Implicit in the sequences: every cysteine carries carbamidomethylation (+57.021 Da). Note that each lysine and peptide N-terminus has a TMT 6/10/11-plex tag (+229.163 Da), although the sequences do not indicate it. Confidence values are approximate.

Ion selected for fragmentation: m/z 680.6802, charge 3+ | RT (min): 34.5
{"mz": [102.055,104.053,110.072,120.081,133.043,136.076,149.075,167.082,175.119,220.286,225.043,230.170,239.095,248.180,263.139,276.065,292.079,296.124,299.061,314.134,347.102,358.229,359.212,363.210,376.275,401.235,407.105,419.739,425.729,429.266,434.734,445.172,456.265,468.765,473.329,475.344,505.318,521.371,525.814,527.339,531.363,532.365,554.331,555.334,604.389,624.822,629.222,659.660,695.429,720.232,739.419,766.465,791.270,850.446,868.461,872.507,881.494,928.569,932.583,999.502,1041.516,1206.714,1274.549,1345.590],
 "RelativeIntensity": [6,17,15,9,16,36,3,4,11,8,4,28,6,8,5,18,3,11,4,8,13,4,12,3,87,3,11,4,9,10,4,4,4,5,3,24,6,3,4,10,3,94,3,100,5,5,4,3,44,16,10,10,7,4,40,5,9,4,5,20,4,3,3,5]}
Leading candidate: EPVPSEMCDAYGVK, probability 99%
PTMs: only the fixed ones
Monoisotopic mass: 2039.0109 Da
Precursor error: +3.8 ppm
Intensity explained: 78%
Cleavages seen: 12 of 13
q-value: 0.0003
Organism: Oceanidesulfovibrio marinus
Neutral mass: 2039.019 Da
Order not fixed by the main ion series: P4-S5
Peak annotations:
102.055  immonium E
104.053  immonium M
133.043  immonium C(cam)
136.076  immonium Y
230.170  tag ion
276.065  internal CD
292.079  internal MC
296.124  internal PSE-H2O
314.134  internal PSE
347.102  internal CDA
359.212  b1
376.275  y1
407.105  internal MCD
445.172  internal PSEM
456.265  b2
475.344  y2
527.339  a3
532.365  y3
555.334  b3
695.429  y4
720.232  internal PSEMCD
739.419  b5
766.465  y5
850.446  b6-H2O
868.461  b6
881.494  y6
999.502  b7
1041.516  y7
1274.549  b9
1345.590  b10

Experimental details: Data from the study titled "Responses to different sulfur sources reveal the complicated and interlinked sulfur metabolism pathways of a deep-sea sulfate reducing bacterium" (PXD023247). Sample source (organism): Oceanidesulfovibrio marinus. Proteins were digested with trypsin. Spectra from Q Exactive Plus, fragmentation method HCD.